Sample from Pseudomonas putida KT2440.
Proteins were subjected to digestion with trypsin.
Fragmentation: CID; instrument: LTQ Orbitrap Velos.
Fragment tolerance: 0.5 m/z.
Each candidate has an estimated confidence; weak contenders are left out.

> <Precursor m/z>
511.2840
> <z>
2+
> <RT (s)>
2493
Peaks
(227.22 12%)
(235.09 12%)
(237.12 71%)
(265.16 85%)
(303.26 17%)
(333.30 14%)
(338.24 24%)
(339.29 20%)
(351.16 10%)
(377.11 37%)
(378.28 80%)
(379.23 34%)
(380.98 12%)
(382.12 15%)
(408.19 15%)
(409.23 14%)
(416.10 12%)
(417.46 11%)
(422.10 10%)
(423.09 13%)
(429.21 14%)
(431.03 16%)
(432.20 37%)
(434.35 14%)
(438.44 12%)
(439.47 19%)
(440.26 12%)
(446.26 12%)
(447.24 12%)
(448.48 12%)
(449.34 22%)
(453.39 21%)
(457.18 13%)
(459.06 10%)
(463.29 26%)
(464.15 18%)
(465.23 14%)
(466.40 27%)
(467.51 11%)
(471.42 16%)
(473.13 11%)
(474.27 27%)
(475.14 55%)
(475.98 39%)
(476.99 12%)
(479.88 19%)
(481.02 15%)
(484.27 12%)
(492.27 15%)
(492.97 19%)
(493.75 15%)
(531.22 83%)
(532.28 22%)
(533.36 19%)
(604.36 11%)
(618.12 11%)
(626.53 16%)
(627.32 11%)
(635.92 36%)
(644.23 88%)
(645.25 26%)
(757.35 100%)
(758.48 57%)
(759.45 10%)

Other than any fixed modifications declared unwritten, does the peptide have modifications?
No, none to report.

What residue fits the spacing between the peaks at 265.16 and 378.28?
Delta = 113.12; match: leucine or isoleucine (L/I) (residue mass 113.08).

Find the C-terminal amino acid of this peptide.
R, arginine.

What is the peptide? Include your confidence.
- TYLIVEQR: near certain, 99%

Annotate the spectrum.
303.26 y2 | 432.20 y3 | 531.22 y4 | 644.23 y5 | 757.35 y6 | 265.16 b2 | 378.28 b3 | 237.12 a2 | 532.28 y4 M+1 | 645.25 y5 M+1 | 758.48 y6 M+1

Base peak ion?
m/z 757.35 corresponds to y6, i.e. the last 6 residues (LIVEQR), charge 1+.

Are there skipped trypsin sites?
There are none.

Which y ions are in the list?
y2, y3, y4, y5 and y6.

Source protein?
Lipoprotein (PP_0576, Q88QB8), residues 91 to 98.